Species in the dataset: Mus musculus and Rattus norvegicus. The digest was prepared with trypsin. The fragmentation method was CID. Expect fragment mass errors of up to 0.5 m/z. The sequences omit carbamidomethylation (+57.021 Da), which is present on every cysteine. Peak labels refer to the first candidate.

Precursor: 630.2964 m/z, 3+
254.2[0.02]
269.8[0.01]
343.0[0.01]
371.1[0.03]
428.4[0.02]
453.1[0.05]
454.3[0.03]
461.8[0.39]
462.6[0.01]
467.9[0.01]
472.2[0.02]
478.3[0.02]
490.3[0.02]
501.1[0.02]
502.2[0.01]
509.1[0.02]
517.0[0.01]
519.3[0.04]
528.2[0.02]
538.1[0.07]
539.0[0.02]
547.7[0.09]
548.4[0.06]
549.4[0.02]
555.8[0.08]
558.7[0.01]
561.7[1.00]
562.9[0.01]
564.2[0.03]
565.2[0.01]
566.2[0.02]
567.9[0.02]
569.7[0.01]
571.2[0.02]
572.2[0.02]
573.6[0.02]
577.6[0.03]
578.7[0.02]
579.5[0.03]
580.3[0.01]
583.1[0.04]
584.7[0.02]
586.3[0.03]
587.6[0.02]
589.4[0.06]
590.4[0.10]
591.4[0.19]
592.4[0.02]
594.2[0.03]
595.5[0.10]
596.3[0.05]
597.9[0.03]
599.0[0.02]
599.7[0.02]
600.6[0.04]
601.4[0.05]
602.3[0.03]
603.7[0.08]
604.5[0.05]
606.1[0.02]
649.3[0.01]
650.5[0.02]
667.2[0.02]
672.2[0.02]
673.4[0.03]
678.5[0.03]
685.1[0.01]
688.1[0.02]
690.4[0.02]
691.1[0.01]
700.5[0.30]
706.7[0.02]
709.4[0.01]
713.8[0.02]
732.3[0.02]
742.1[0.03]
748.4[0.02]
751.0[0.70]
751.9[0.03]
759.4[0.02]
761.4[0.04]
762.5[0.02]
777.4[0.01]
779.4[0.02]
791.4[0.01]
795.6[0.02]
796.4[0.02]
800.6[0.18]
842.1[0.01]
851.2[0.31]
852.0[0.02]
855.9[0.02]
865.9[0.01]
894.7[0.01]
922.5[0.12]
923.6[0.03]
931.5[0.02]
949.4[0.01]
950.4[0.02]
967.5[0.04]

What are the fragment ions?
538.1 (y_4); 922.5 (y_8); 461.8 (y_8^2); 519.3 (y_9^2 +D); 547.7 (y_10^2 +G); 591.4 (y_11^2 +S); 700.5 (y_13^2 +FA); 751.0 (y_14^2 +T); 800.6 (y_15^2 +V); 851.2 (y_16^2 +T); 490.3 (b_5); 795.6 (b_8 +FAS); 967.5 (b_10 +GD); 561.7 (b_12^2 +PG); 472.2 (b_5-H2O); 690.4 (b_7-H2O); 539.0 (y_4 13C); 923.6 (y_8 13C)

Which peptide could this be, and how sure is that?
TSTVTFASGDPGTEPEHR
P(correct): 0.99
Alternative assignments: none

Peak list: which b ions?
b5, b8, b10 and b12.

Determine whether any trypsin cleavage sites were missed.
No missed sites.

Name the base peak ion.
The peak at m/z 561.7 is the ion b_12^2, which here means the first 12 residues (TSTVTFASGDPG), charge 2+.

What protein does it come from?
Sodium/hydrogen exchanger (Slc9a3, A0A286YD40, Mus musculus), residues 789 to 806.